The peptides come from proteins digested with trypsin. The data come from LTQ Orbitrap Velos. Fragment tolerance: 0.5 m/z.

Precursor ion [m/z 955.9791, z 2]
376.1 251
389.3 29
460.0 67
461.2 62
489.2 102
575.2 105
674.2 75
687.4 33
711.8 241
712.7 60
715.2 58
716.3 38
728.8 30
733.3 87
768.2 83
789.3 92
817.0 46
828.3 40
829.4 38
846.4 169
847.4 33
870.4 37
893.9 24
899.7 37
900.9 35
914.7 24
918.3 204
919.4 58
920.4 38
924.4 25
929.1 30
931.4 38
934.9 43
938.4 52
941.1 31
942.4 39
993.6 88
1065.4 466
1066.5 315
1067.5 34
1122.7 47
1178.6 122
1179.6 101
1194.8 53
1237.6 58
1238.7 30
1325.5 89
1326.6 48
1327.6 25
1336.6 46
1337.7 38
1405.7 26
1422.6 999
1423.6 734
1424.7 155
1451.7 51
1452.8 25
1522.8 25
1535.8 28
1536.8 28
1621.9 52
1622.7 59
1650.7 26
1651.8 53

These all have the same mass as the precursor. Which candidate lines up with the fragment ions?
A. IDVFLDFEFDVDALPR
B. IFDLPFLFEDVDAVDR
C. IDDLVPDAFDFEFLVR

(B)
Matches among the b and y ions: 1 for A, 26 for B and 2 for C.

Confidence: 99%
Fragment ions: 376.1 (b3) | 389.3 (y3) | 461.2 (a4) | 489.2 (b4) | 575.2 (y5) | 674.2 (y6) | 711.8 (y12^2+) | 715.2 (b6-H2O) | 733.3 (b6) | 768.2 (y13^2+) | 789.3 (y7) | 828.3 (b7-H2O) | 846.4 (b7) | 847.4 (b7 iso1) | 918.3 (y8) | 919.4 (y8 iso1) | 993.6 (b8) | 1065.4 (y9) | 1066.5 (y9 iso1) | 1178.6 (y10) | 1179.6 (y10 iso1) | 1237.6 (b10) | 1238.7 (b10 iso1) | 1325.5 (y11) | 1326.6 (y11 iso1) | 1336.6 (b11) | 1337.7 (b11 iso1) | 1422.6 (y12) | 1423.6 (y12 iso1) | 1451.7 (b12) | 1452.8 (b12 iso1) | 1522.8 (b13) | 1535.8 (y13) | 1536.8 (y13 iso1) | 1650.7 (y14)